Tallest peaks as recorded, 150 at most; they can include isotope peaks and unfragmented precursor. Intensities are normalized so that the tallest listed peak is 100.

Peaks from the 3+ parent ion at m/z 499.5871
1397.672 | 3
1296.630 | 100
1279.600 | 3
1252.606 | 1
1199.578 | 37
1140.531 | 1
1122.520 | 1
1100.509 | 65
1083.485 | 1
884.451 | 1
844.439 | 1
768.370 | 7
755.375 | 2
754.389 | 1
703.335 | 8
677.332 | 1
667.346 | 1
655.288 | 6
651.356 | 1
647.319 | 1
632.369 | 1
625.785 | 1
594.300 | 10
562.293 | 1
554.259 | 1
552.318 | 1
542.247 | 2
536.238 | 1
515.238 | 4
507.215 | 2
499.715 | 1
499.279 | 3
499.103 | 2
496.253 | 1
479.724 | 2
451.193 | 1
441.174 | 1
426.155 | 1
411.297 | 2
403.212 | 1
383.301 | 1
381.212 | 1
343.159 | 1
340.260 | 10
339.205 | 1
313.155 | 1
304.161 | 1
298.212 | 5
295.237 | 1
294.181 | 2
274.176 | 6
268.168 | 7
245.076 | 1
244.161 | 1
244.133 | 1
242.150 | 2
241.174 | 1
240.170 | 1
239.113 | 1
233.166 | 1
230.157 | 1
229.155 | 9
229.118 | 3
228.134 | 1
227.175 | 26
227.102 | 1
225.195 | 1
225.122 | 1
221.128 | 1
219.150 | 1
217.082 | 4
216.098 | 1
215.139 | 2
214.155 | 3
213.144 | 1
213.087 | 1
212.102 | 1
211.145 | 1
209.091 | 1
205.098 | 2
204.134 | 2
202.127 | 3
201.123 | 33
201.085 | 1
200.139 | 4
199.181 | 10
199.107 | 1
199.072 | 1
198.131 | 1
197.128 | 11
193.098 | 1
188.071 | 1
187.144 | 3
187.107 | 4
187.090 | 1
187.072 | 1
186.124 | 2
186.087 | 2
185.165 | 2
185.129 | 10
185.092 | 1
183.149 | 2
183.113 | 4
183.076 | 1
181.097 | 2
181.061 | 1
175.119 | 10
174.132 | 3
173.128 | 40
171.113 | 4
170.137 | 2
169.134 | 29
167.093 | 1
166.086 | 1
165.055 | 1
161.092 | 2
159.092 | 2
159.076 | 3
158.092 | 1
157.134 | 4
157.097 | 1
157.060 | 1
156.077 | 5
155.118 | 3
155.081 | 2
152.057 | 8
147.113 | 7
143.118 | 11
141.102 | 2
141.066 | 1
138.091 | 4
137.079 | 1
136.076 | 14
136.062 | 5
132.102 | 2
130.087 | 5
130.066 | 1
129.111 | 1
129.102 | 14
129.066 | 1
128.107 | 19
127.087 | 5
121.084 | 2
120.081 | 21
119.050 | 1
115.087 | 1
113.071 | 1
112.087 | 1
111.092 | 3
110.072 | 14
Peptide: VTPVAAVQDGFTNR, carrying a sodium ion in place of a proton (+21.982 Da) at an undetermined site (0.90)
Taxon: Mus musculus | Measured neutral mass: 1495.739 Da
What each peak is: 175.119: y1 | 594.300: y5 | 479.724: y8++ | 515.238: y9++ | 1100.509: y10 | 1199.578: y11 | 1296.630: y12 | 1397.672: y13 | 201.123: b2 | 158.092: y1-NH3 | 1083.485: y10-NH3 | 542.247: y10-NH3++ | 1279.600: y12-NH3 | 183.113: b2-H2O | 173.128: a2 | 143.118: internal-VA-CO | 169.134: internal-PV-CO | 171.113: internal-VA | 181.097: internal-TP-H2O | 197.128: internal-PV | 199.107: internal-TP | 200.139: internal-VQ-CO | 205.098: internal-GF | 216.098: internal-TN | 228.134: internal-VQ | 242.150: internal-VAA | 268.168: internal-PVA | 339.205: internal-PVAA | 112.087: imm. R-NH3 | 120.081: imm. F | 121.084: imm. F iso1 | 170.137: internal-PV-CO iso1 | 174.132: a2 iso1 | 198.131: internal-PV iso1 | 202.127: b2 iso1

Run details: The sample analysed here came from Mus musculus. Digested with trypsin. Analysis was carried out on timsTOF. The peak lists were processed by MaxQuant, which moves fragments of known charge to their 1+ m/z.